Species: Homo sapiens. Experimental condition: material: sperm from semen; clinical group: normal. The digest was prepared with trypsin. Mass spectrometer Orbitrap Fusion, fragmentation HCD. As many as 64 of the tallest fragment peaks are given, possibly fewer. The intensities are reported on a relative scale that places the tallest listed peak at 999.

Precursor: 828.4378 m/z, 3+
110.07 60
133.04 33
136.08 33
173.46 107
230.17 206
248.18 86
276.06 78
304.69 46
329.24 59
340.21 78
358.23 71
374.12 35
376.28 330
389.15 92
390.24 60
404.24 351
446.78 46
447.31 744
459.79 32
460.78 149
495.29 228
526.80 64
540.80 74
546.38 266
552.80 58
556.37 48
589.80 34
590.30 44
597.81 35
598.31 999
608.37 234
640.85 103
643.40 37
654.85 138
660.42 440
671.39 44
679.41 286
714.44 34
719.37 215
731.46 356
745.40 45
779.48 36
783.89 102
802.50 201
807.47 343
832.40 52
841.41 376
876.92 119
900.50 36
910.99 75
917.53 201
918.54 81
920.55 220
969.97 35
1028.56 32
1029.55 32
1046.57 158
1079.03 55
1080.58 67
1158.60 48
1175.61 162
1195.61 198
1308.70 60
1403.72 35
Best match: (+229.16)-QHLAQLC(+57.02)DIEEDAANVAK(+229.16) (confident, 99%)
Modifications: a TMT 6/10/11-plex tag on the N-terminus, carbamidomethylation on C7 and a TMT 6/10/11-plex tag on K18
Chemical formula: C100[13C]8H177N27[15N]2O35S
Monoisotopic mass: 2482.2892 Da
Bonds covered: 17 of 17
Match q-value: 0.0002
Taxon: Homo sapiens
Order not shown by the fragments: none
Fragment ions: immonium H 110.07, immonium C(cam) 133.04, intact tag 230.17, C(+57.02)D internal 276.06, b(3)²⁺ 304.69, b(4)²⁺ 340.21, b(1) 358.23, EED internal 374.12, y(1) 376.28, LC(+57.02)D internal 389.15, b(5)²⁺ 404.24, y(2) 447.31, b(6)²⁺ 460.78, b(2) 495.29, b(7)²⁺ 540.80, y(3) 546.38, b(8)-NH3²⁺ 589.80, b(8)-NH3²⁺ M+1 590.30, b(8)²⁺ 598.31, b(3) 608.37, y(4)-NH3 643.40, b(9)²⁺ 654.85, y(4) 660.42, b(4) 679.41, y(5)-NH3 714.44, b(10)²⁺ 719.37, y(5) 731.46, a(5) 779.48, b(11)²⁺ 783.89, y(6) 802.50, b(5) 807.47, b(12)-H2O²⁺ 832.40, b(12)²⁺ 841.41, b(13)²⁺ 876.92, y(7)-NH3 900.50, y(7) 917.53, b(6) 920.55, y(8)-H2O 1028.56, y(8) 1046.57, b(7) 1080.58, y(9) 1175.61, b(8) 1195.61, b(9) 1308.70, y(11) 1403.72